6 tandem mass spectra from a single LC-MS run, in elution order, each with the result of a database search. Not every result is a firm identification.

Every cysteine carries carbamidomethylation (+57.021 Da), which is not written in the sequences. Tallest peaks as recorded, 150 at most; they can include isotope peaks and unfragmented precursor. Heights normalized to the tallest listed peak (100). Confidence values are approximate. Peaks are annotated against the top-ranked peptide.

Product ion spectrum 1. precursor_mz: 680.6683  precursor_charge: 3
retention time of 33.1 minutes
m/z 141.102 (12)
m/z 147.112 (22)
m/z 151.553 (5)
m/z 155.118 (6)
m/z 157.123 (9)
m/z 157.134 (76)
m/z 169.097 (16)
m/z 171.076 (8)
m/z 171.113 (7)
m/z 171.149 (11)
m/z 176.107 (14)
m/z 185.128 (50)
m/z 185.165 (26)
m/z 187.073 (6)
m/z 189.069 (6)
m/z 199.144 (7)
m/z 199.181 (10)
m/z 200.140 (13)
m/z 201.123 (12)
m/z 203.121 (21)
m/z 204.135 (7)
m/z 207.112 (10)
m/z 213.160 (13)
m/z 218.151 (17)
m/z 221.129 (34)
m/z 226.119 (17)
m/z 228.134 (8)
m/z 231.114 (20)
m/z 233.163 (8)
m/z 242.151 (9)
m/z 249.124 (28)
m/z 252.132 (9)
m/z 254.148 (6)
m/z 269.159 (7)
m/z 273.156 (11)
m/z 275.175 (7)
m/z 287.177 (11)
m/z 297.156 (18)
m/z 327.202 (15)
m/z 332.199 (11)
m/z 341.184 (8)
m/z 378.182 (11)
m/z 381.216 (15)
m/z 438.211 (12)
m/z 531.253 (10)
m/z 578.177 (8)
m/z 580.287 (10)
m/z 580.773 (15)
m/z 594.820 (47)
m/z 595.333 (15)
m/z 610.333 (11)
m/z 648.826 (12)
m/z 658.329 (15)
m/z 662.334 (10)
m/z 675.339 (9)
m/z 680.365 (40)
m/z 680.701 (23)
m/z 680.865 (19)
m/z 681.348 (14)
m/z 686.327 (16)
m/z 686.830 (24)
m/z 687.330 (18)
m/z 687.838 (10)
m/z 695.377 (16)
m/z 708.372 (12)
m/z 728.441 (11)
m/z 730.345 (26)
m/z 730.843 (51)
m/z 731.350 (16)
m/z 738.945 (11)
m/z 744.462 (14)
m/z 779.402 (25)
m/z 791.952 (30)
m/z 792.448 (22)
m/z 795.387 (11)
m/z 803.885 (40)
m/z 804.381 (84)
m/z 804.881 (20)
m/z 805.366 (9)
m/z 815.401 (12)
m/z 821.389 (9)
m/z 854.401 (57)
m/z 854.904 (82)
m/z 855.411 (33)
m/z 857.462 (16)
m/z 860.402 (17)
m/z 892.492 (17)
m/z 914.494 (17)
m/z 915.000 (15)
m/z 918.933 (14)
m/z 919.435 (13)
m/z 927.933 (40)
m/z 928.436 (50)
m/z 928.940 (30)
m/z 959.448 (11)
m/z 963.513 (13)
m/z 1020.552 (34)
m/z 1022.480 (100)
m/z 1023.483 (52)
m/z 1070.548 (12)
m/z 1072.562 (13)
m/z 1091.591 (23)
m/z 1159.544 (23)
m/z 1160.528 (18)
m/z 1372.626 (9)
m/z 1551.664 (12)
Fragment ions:
1022.480 → y9
804.381 → y15^2 13C
854.904 → y16^2 13C
157.134 → a2
854.401 → y16^2
1023.483 → y9 13C
730.843 → y14^2 13C
928.436 → y17^2 13C
185.128 → b2
927.933 → y17^2
803.885 → y15^2
855.411 → y16^2 13C2
928.940 → y17^2 13C2
730.345 → y14^2
686.830 → y13^2
1159.544 → y10
147.112 → y1
804.881 → y15^2 13C2
687.330 → y13^2 13C
218.151 → y2
731.350 → y14^2 13C2
695.377 → y6
658.329 → y12^2
381.216 → y3
918.933 → y17-18^2
200.140 → y2-18
919.435 → y17-18^2 13C
201.123 → y2-17
332.199 → b3
687.838 → y13^2 13C2
1372.626 → y13
821.389 → b16-17^2
Match: ALFTFSGGVHPDDGKEYAK at M+1, confident
Mods: none
Formula: C93H135N23O29
Share of listed intensity explained: 50%
Species: Anaerostipes caccae

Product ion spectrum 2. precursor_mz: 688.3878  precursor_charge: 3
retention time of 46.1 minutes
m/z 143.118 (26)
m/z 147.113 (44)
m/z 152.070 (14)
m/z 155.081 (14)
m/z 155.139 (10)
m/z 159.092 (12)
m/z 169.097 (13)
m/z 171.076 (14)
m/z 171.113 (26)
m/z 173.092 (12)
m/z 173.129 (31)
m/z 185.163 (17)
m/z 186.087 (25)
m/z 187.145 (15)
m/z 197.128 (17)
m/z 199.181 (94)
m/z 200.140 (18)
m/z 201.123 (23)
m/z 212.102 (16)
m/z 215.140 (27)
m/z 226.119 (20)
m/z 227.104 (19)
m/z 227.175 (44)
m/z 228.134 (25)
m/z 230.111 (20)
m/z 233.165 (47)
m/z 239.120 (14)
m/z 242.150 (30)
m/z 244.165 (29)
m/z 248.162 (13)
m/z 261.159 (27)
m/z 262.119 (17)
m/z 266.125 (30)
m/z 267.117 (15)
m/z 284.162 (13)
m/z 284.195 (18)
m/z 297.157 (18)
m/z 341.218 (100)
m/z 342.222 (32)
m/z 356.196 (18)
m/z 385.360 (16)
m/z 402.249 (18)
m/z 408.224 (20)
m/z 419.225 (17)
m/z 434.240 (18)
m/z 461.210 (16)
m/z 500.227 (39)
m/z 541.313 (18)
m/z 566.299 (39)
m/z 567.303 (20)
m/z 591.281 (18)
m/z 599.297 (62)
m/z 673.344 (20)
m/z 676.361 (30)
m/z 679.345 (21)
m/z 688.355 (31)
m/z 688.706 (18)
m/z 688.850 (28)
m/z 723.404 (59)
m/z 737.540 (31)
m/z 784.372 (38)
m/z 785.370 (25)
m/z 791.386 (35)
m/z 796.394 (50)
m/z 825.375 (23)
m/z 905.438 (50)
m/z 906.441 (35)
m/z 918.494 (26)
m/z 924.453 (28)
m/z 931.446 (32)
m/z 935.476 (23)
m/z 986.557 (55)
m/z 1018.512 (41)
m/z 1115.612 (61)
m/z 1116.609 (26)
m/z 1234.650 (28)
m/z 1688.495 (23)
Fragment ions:
341.218 → y3
199.181 → a2
147.113 → y1
227.175 → b2
342.222 → y3 13C
244.165 → y2
1234.650 → y12
171.113 → y3^2
284.195 → b3
Match: IIGAIIM[Oxidation]VHGDDSGLVLPPK at M+2, tentative

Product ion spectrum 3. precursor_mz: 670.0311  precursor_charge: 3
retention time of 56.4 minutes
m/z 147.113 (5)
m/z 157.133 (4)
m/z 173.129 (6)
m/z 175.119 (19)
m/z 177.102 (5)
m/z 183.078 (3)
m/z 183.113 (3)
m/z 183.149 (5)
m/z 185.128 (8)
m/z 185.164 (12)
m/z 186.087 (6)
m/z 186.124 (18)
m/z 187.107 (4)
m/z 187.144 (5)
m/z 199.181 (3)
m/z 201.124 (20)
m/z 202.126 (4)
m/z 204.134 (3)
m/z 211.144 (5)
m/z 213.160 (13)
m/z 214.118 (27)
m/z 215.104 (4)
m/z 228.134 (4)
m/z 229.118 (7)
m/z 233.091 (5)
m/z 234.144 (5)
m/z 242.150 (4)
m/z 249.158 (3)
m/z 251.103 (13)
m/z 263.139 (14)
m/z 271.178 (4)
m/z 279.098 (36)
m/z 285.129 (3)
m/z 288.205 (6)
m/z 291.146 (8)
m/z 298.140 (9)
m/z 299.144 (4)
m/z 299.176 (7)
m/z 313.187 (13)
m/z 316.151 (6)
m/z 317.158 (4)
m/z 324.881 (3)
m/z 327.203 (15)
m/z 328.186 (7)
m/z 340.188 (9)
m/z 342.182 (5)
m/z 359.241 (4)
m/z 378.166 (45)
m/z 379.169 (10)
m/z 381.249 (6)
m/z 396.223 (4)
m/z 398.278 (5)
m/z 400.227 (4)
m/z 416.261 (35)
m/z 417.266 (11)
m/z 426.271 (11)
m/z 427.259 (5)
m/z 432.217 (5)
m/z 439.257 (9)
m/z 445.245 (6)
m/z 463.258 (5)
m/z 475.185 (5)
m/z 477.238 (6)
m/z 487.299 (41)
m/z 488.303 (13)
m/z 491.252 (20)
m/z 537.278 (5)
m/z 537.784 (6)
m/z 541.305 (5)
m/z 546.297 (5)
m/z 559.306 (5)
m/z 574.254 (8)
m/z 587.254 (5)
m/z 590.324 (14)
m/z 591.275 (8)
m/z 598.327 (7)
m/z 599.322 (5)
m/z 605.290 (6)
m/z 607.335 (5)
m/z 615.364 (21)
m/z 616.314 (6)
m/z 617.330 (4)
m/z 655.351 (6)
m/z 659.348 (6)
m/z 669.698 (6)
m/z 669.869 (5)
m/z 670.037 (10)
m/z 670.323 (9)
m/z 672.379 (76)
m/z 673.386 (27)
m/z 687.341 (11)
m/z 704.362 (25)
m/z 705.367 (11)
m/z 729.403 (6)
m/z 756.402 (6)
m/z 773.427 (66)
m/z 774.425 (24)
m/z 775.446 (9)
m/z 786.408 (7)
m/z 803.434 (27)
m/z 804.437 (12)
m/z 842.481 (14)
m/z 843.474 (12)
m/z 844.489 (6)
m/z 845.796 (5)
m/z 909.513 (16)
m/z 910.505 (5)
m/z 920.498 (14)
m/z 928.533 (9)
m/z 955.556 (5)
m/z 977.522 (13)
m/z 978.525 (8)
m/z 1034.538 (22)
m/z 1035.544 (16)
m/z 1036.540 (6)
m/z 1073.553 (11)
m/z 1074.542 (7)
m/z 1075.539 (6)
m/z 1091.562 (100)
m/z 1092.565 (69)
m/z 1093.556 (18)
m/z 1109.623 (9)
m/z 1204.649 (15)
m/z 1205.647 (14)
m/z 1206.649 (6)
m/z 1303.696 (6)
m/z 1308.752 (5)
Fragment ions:
1091.562 → y12
672.379 → y7
1092.565 → y12 13C
773.427 → y8
378.166 → b3
487.299 → y5
279.098 → b2
416.261 → y4
673.386 → y7 13C
214.118 → int VN
803.434 → b7
704.362 → b6
774.425 → y8 13C
1034.538 → y11
615.364 → y6
491.252 → b4
175.119 → y1
186.124 → int VN-28
1035.544 → y11 13C
1204.649 → y13
327.203 → int LVN
1205.647 → y13 13C
920.498 → y9
590.324 → b5
977.522 → y10
251.103 → a2
213.160 → int VL
488.303 → y5 13C
313.187 → int VNV
185.164 → int VL-28
804.437 → b7 13C
705.367 → b6 13C
1073.553 → y12-18
417.266 → y4 13C
426.271 → int VLVN
687.341 → b6-17
379.169 → b3 13C
670.037 → precursor^3 13C
185.128 → int AI
978.525 → y10 13C
1074.542 → y12-17
328.186 → int DVL
598.327 → y6-17
786.408 → b7-17
655.351 → y7-17
1036.540 → y11 13C2
537.784 → y12-18^2 13C
288.205 → y2
1206.649 → y13 13C2
756.402 → y8-17
669.698 → precursor^3
1075.539 → y12-17 13C
186.087 → int GQ
427.259 → int DVLV
463.258 → a4
537.278 → y12-18^2
359.241 → y3
215.104 → int DV
242.150 → int GAI
187.107 → int DV-28
271.178 → y2-17
157.133 → int AI-28
228.134 → int IGG
Match: YDVLVNVIGGGFTGQAGAIR at M+1, confident
Mods: none
Formula: C90H143N25O27
Share of listed intensity explained: 72%
Species: Anaerostipes caccae

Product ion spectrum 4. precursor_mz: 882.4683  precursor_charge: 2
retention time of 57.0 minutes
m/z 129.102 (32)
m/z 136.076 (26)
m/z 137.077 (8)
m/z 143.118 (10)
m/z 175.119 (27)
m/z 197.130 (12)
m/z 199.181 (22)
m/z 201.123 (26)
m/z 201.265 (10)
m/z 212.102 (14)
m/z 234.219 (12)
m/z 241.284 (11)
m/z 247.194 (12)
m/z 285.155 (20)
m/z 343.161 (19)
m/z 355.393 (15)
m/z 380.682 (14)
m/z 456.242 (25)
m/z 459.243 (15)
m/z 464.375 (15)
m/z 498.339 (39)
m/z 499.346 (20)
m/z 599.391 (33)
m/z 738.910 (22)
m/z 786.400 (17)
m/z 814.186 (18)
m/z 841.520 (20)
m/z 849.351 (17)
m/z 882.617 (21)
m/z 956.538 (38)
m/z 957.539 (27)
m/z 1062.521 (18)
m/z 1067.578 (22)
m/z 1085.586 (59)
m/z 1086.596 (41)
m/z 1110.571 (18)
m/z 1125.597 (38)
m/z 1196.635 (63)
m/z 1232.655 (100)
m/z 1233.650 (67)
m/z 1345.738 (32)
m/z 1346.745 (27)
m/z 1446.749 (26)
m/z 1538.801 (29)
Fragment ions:
1232.655 → y10
1233.650 → y10 13C
1085.586 → y9
1086.596 → y9 13C
498.339 → y4
956.538 → y8
599.391 → y5
1345.738 → y11
957.539 → y8 13C
175.119 → y1
1346.745 → y11 13C
1067.578 → y9-18
499.346 → y4 13C
841.520 → y7
212.102 → b3-18
Match: GTASTLFEDELTPILR at M+1, confident
Mods: none
Formula: C78H127N19O27
Share of listed intensity explained: 49%
Species: Anaerostipes caccae

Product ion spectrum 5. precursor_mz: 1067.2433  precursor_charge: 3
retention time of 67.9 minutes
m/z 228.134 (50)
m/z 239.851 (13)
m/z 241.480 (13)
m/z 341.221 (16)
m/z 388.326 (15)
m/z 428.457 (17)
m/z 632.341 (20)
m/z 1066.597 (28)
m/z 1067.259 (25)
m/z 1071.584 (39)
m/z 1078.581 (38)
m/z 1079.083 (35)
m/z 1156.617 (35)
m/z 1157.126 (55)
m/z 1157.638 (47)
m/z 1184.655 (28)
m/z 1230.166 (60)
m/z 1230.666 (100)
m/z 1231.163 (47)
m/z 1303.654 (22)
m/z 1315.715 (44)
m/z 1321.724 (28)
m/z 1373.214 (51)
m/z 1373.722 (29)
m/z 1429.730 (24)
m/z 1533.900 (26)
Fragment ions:
1230.666 → y22^2 13C
1230.166 → y22^2
1157.126 → y21^2 13C
228.134 → b2
1231.163 → y22^2 13C2
1071.584 → y10
1078.581 → y19^2
1079.083 → y19^2 13C
1156.617 → y21^2
1184.655 → y11
1321.724 → y12
1533.900 → y14
1429.730 → y26^2
341.221 → b3
Match: LNLNDGIFGVEINEHLVHLAVVSQLANNR at M+1, fairly confident
Mods: none
Formula: C141H228N42O43
Share of listed intensity explained: 64%
Species: Anaerostipes caccae

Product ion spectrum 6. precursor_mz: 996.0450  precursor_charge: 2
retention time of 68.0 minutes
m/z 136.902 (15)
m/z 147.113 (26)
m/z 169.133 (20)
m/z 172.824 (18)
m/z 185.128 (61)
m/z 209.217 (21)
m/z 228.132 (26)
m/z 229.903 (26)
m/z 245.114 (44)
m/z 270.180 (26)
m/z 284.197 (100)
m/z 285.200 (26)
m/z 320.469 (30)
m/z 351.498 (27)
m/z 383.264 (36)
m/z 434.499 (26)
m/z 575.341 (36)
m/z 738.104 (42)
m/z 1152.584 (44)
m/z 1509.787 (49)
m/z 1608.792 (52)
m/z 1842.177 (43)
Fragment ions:
284.197 → b3
185.128 → b2
1152.584 → y10
575.341 → y5
383.264 → b4
270.180 → int AVV
285.200 → b3 13C
147.113 → y1
Match: LAVVVQEVDSIFDVDTIK at M+1, fairly confident
Mods: none
Formula: C90H148N20O30
Share of listed intensity explained: 45%
Species: Anaerostipes caccae

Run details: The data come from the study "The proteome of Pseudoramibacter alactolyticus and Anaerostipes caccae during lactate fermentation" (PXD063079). Species in the dataset: Anaerostipes caccae and Pseudoramibacter alactolyticus. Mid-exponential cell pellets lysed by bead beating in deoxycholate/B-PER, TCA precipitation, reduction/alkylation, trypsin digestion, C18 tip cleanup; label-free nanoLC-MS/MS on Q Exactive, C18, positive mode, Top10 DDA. Digestion protease: trypsin. The fragmentation method was HCD, and the measurements were made on Q Exactive.